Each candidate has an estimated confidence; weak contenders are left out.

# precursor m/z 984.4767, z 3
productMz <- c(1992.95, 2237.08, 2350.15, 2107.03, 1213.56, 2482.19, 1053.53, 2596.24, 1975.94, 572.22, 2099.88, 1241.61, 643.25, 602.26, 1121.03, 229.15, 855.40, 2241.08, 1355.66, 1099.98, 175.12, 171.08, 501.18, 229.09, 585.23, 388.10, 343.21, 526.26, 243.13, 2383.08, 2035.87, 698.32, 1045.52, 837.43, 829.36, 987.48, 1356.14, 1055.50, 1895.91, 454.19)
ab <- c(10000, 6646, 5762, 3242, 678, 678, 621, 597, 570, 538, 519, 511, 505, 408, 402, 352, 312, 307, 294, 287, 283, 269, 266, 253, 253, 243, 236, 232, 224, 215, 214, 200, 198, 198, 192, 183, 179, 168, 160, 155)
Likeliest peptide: LENNMLMLPSVRPQDAGTYVC[Carbamidomethyl]TATNR (highly likely)
Modifications: carbamidomethylation on C21; Precursor mass error: -0.6 ppm; Bond coverage: 9 of 25; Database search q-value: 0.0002; Protein's organism: Homo sapiens
Identified fragments: 1992.95 y18; 2237.08 y20; 2350.15 y21; 1213.56 y11; 1053.53 y19^2+; 1975.94 y18-17; 602.26 b5; 855.40 y15^2+; 175.12 y1; 229.09 internal NN; 585.23 b5-17; 343.21 internal SVR; 243.13 b2; 698.32 b6-17; 829.36 b7-17; 1895.91 y17; 454.19 b4-17

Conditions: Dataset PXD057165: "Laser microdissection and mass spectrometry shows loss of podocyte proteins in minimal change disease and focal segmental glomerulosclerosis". The specimen is from Homo sapiens. Experimental condition: material: kidney glomeruli (laser-microdissected, FFPE biopsy); clinical group: membranous nephropathy. Enzyme: trypsin. Measurements were performed with Q Exactive as the instrument.